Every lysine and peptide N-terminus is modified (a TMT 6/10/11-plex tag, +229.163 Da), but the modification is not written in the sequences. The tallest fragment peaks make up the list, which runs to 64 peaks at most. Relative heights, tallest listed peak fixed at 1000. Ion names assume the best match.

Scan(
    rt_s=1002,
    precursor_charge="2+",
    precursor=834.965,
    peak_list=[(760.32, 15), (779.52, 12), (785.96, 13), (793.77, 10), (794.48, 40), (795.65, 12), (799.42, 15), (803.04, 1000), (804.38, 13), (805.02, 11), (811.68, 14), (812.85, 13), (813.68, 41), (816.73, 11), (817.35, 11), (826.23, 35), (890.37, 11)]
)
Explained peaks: 826.23 p-H2O^2
Top candidate: VERM(+15.99)EQFQK
ID confidence: 60%

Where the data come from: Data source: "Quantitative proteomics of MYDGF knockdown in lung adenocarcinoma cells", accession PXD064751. Organism of origin: Homo sapiens. The study examines which biological processes MYDGF regulates in lung cells, following its identification as a candidate regulator in EGFR wild-type lung adenocarcinoma. Cells from a normal lung fibroblast line, an EGFR wild-type and an EGFR-mutant adenocarcinoma line were treated with control or MYDGF siRNA and compared by TMT 6-plex proteomics. All six runs are strong cation exchange fractions of one pooled TMT mix. Digested with trypsin. Setup: Orbitrap Fusion Lumos, CID. Low-resolution MS/MS; allow 0.5 m/z on fragment masses.